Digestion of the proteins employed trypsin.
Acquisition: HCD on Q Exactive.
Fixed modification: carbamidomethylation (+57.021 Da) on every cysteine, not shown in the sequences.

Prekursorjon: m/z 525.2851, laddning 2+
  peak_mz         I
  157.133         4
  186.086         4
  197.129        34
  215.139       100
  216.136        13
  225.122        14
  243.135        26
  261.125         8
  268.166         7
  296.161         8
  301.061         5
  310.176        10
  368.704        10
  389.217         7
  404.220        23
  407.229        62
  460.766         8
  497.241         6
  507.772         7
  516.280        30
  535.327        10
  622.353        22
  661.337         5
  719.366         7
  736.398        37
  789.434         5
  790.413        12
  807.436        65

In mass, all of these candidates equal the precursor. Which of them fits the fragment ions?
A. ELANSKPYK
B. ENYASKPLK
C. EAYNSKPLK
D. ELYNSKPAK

ELANSKPYK (A).

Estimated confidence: 0.99
Fragment ions: 186.09: internal AN, 215.14: a2, 216.14: internal SK, 225.12: b2-H2O, 243.14: b2, 261.13: internal PY, 268.17: y4 2+, 296.16: b3-H2O, 310.18: y2, 368.70: y6 2+, 389.22: y3-H2O, 404.22: y7 2+, 407.23: y3, 460.77: y8 2+, 497.24: b5-H2O, 516.28: precursor-H2O 2+, 535.33: y4, 622.35: y5, 719.37: y6-NH3, 736.40: y6, 789.43: y7-H2O, 790.41: y7-NH3, 807.44: y7